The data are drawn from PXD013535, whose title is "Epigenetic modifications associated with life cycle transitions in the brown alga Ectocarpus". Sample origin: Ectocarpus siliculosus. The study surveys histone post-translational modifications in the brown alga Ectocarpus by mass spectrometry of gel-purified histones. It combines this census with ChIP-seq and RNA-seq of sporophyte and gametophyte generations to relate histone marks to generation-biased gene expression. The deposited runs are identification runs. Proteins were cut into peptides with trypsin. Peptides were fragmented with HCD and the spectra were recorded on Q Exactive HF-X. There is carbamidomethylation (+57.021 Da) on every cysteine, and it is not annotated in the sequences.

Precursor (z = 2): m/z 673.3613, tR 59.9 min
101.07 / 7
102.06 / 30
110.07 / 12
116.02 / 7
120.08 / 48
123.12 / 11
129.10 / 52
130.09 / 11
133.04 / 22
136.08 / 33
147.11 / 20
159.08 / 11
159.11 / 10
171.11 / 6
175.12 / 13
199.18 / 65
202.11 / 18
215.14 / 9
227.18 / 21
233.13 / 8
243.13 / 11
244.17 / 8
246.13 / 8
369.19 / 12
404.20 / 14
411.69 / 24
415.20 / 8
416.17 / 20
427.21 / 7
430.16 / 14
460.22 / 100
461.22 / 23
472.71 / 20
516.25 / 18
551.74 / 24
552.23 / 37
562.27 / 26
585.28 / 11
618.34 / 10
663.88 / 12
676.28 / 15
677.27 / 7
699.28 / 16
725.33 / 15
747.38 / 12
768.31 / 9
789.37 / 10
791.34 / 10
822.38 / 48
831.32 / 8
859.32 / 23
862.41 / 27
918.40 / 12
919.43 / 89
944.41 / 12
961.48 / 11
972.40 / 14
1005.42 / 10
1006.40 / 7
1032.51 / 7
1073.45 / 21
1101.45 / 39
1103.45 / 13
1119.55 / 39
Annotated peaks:
175.12 y1 +R
618.34 y6
747.38 y7 +E
862.41 y8 +D
961.48 y9 +V
1032.51 y10 +A
1119.55 y11 +S
227.18 b2 +LI
199.18 a2
102.06 imm E
Best match: LISAVDEGVVGMR
How sure: confident
Formula: C57H100N16O19S; Error: +0.7 ppm; Bonds covered: 7 of 12; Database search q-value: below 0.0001; Protein's organism: Ectocarpus siliculosus